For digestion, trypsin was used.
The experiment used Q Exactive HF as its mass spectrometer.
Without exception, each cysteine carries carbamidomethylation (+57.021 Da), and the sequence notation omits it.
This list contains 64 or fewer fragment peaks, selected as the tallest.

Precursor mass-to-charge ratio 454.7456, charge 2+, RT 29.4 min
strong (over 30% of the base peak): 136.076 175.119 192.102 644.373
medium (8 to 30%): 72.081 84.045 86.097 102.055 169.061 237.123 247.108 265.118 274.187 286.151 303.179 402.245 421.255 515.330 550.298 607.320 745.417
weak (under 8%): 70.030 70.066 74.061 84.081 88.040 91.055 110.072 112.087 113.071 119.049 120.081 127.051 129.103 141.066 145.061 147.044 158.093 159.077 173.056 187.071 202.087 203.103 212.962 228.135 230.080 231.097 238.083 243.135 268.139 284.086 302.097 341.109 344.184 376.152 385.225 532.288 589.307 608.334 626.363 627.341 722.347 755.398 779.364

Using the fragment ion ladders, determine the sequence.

With m/z 454.7456 and charge 2+, the precursor has a neutral mass of 907.477 Da.

Take water plus a proton (19.018) as the start and read the y series from the C-terminus:
y1 175.119: +156.101 = R
y2 303.179: +128.060 = Q
y3 402.245: +99.066 = V
y4 515.330: +113.085 = L/I
y5 644.373: +129.043 = E
y6 745.417: +101.044 = T
How far from the last y ion to MH+? 163.07 = Y

Match: YTELVQR, calculated mass 907.476 Da. Caveat: nothing in these steps tells L from I.

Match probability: 0.99
Fragment ions:
y1	175.119
y2	303.179
y3	402.245
y4	515.330
y5	644.373
y6	745.417
b2	265.118
y1-17	158.093
y2-17	286.151
y3-17	385.225
y5-18	626.363
y5-17	627.341
b2-18	247.108
b3-18	376.152
a2	237.123
internal-TE-28	203.103
internal-VQ	228.135
internal-TE	231.097
internal-EL	243.135
internal-TEL	344.184
immonium V	72.081
immonium T	74.061
immonium E-18	84.045
immonium L/I	86.097
immonium E	102.055
immonium R-17	112.087
immonium Y	136.076
Likely also present: EGDGEFVR (2+), giving b2 187.071, y2 274.187, b3 302.097, y3 421.255, y4 550.298, y5 607.320, y6 722.347, y7 779.364